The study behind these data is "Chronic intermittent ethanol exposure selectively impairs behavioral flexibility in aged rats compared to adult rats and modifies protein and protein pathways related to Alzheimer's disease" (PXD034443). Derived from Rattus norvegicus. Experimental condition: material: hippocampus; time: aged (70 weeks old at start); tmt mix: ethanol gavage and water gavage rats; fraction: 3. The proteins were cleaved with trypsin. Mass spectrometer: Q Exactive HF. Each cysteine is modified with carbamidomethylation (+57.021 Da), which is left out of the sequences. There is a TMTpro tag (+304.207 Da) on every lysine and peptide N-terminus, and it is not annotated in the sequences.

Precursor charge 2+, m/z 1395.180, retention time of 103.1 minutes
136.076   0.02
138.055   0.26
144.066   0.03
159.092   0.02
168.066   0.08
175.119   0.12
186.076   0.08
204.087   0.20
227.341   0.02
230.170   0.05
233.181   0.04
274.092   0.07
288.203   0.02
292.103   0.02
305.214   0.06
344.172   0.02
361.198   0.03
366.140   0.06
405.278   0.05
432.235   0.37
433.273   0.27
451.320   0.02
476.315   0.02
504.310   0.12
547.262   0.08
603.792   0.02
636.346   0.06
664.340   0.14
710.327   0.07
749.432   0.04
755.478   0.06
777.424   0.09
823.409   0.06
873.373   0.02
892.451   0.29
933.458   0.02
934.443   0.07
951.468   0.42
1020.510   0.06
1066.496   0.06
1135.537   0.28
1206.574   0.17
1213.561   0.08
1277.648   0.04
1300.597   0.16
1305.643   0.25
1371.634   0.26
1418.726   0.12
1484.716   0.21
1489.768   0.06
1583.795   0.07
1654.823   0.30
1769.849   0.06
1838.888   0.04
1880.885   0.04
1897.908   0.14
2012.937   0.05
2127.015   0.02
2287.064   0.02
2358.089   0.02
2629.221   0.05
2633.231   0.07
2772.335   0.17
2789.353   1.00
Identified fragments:
136.076  Imm-Y
159.092  Imm-W
175.119  y1
305.214  tag ion
344.172  y2-NH3
361.198  y2
405.278  a1
432.235  y3
433.273  b1
476.315  a2
504.310  b2
547.262  y4
636.346  a3
664.340  b3
710.327  y5
749.432  a4
777.424  b4
823.409  y6
892.451  b5
933.458  y7-H2O
934.443  y7-NH3
951.468  y7
1020.510  b6
1066.496  y8
1135.537  b7
1206.574  b8
1213.561  y9
1277.648  a9
1300.597  y10
1305.643  b9
1371.634  y11
1418.726  b10
1484.716  y12
1489.768  b11
1583.795  y13
1654.823  y14
1769.849  y15
1838.888  b14
1880.885  y16-NH3
1897.908  y16
2012.937  y17
2789.353  parent
Best candidate: QACLDQDAVIASFDQLYDAWR - 99%
Molecular formula: C117[13C]7H186N30[15N]2O39S | Species: Rattus norvegicus